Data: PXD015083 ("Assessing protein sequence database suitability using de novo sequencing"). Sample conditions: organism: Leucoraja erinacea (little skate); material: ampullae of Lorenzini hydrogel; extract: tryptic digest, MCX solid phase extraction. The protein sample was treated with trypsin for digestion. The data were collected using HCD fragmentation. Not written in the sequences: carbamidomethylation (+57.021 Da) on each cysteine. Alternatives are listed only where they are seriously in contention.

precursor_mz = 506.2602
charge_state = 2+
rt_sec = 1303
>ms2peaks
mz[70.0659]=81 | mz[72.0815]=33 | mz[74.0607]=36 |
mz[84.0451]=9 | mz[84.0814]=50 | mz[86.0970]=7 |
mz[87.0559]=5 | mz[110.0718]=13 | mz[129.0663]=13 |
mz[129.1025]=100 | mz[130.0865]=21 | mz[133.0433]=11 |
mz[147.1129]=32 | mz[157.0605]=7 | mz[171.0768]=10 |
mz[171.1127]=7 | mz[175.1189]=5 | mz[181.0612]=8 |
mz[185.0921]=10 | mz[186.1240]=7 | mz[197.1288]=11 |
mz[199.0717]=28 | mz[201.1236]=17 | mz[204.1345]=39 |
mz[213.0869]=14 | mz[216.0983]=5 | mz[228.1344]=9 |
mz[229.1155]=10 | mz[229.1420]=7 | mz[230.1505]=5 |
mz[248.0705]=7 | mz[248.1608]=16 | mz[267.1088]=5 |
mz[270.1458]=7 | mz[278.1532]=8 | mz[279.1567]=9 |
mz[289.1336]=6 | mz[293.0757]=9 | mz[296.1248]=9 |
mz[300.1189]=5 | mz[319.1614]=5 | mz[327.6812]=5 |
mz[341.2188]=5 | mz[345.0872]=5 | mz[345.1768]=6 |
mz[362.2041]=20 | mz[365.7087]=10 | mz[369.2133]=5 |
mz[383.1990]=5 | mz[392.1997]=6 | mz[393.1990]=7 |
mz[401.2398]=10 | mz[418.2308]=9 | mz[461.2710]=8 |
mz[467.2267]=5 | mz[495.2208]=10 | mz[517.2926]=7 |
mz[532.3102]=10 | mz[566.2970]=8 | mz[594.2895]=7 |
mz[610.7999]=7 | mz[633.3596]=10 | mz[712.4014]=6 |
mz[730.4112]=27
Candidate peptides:
* VEQ(+0.98)HVVDGK [0.99]
PTMs: deamidation on Q3
Molecular formula: C43H70N12O16
Calculated mass: 1010.5033 Da
Error: +2.5 ppm
Share of listed intensity explained: 45%
Matched peaks:
129.10	y1-18
84.08	Imm-K-17
204.13	y2
72.08	Imm-V
147.11	y1
130.09	y1-17
201.12	a2
110.07	Imm-H
229.12	b2
495.22	b4
418.23	y4
84.05	Imm-E-18
566.30	a5
517.29	y5
594.29	b5
186.12	y2-18
392.20	y7^2
289.13	b5-17^2
319.16	y3
383.20	y7-18^2
327.68	y6^2
467.23	a4